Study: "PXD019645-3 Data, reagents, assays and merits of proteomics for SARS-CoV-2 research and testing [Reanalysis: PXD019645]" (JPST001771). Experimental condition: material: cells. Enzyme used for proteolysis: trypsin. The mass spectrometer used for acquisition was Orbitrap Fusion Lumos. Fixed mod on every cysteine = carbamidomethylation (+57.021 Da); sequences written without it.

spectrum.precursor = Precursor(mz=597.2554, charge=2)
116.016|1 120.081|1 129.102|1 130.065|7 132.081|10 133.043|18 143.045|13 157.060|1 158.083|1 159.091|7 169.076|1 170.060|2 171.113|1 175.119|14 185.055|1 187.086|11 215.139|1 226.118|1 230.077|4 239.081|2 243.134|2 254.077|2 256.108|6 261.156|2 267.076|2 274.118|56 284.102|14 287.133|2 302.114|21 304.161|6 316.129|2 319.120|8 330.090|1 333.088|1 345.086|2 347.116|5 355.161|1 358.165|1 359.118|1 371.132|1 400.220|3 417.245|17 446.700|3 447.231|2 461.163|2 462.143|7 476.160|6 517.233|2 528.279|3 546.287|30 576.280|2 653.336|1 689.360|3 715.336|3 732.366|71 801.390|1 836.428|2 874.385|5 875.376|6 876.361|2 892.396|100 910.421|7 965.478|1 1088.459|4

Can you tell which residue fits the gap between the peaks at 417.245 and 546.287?
The residue matching the gap of 129.042 is glutamate (E), residue mass 129.043.

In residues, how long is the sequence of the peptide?
A total of 8 residues.

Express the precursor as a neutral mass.
By the relation M = (m/z − 1.00728) × 2, M is 1192.496 Da.

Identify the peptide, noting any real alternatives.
{"DWCWELER": 0.99}

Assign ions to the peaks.
ion	m/z
imm(C(cam))	133.043
imm(W)	159.091
y_1	175.119
internal EL-28	215.139
internal EL	243.134
a_2	274.118
b_2-18	284.102
y_2-17	287.133
b_2	302.114
y_2	304.161
internal WE	316.129
internal WC-28	319.120
internal WC	347.116
y_3-17	400.220
y_3	417.245
y_6(2+)	446.700
b_3	462.143
internal CWE	476.160
y_4-18	528.279
y_4	546.287
y_5-17	715.336
y_5	732.366
y_6-18	874.385
y_6-17	875.376
y_6	892.396

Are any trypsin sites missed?
No missed sites.

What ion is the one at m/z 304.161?
The signal at m/z 304.161 is annotated y_2: the last 2 residues (ER), charge 1+.

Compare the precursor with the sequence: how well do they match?
Expected m/z 597.2558; deviation -0.8 ppm.

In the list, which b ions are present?
b2 and b3.